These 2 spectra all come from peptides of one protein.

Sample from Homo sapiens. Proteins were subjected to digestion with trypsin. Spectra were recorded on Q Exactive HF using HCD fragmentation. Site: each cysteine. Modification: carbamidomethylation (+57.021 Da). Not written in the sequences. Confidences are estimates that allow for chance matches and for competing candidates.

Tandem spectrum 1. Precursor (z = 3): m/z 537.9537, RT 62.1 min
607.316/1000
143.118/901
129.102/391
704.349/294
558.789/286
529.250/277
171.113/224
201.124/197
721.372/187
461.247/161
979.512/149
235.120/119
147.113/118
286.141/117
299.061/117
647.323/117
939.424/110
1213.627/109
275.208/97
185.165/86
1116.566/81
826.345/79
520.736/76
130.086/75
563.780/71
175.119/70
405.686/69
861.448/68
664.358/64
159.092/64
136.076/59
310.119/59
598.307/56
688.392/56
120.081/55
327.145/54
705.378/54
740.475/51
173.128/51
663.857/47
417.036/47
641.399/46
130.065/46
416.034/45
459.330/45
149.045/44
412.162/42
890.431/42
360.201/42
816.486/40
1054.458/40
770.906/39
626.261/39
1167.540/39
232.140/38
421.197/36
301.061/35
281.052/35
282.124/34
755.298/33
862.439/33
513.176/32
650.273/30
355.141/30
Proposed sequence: AVDIPHM[+31.9898]DIEALKK
How sure: 0.90
Fragment matches:
mz,ion
607.316,y(10)++
143.118,a(2)+
129.102,y(1)-H2O+
558.789,y(9)++
171.113,b(2)+
721.372,y(12)++
979.512,y(8)+
235.120,internal PH
147.113,y(1)+
286.141,b(3)+
1213.627,y(10)+
275.208,y(2)+
1116.566,y(9)+
130.086,y(1)-NH3+
664.358,y(11)++ isotope
598.307,y(10)-H2O++
663.857,y(11)++
459.330,y(4)+
816.486,y(7)+
770.906,y(13)++
626.261,internal PHM[+31.9898]DI
755.298,internal PHM[+31.9898]DIE
513.176,internal PHM[+31.9898]D

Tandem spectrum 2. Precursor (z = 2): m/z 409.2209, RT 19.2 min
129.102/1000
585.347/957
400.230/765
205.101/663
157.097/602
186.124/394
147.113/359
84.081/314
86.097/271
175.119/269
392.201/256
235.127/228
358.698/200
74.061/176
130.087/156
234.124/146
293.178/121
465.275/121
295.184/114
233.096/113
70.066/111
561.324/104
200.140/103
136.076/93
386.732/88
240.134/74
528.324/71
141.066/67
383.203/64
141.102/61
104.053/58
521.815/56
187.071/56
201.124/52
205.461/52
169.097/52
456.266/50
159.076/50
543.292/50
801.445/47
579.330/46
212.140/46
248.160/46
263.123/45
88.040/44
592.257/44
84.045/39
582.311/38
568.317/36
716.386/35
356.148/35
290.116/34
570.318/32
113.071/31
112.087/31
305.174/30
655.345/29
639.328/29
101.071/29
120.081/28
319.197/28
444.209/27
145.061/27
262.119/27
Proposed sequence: TMGKPQR
How sure: 0.98
Fragment matches:
mz,ion
585.347,y(5)+
400.230,y(3)+
205.101,a(2)+
84.081,Imm-K-NH3
175.119,y(1)+
358.698,y(6)++
74.061,a(1)+
293.178,y(5)++
233.096,b(2)+
70.066,Imm-P
528.324,y(4)+
383.203,y(3)-NH3+
104.053,Imm-M
84.045,Imm-Q-NH3
568.317,y(5)-NH3+
716.386,y(6)+
290.116,b(3)+
112.087,Imm-R-NH3
101.071,Imm-Q
262.119,a(3)+

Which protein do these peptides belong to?
Large ribosomal subunit protein uL1 (RPL10A, P62906).

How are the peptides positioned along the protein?
AVDIPHMDIEALKK (79-92), TMGKPQR (209-215).

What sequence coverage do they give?
21 of 217 residues; coverage 10%.